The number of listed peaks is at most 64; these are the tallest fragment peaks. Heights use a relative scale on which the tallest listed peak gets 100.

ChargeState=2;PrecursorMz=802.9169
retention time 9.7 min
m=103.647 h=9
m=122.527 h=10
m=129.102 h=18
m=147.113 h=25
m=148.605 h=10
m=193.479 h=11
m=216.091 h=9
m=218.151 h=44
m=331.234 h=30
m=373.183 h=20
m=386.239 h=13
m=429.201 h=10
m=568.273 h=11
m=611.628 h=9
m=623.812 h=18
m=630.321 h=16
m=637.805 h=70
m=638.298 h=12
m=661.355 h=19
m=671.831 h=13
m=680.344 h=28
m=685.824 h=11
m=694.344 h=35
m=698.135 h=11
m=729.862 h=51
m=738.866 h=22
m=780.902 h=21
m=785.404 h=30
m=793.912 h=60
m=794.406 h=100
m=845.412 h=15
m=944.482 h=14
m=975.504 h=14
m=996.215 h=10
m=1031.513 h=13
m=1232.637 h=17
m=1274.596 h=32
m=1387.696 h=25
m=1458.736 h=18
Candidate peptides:
#1 TRDKESQVSNELAK [99%]
Mods: none
Elemental formula: C65H113N21O26
Monoisotopic mass: 1603.8166 Da
Matched intensity: 71%
Backbone bonds with an ion: 8 of 13
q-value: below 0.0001
Taxon: Cellulophaga lytica
Peak assignments:
ion	m/z
y1-H2O	129.102
y1	147.113
y2	218.151
y3	331.234
b3	373.183
b5	630.321
b11++	637.805
y6	661.355
b12-NH3++	685.824
b12++	694.344
b13++	729.862
p-H2O++	793.912
p-NH3++	794.406
b7	845.412
b8	944.482
y9	975.504
b9	1031.513
y11	1232.637
b11	1274.596
b12	1387.696
b13	1458.736

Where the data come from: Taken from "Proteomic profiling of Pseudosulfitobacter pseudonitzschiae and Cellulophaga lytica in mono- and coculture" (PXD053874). Species listed for the study: Cellulophaga lytica and Pseudosulfitobacter pseudonitzschiae. Sample conditions: material: cells from agar colonies; medium: RMAR agar (1.2% agar). Digestion enzyme: trypsin. Fragment spectra were generated by HCD and measured on Orbitrap Exploris 480.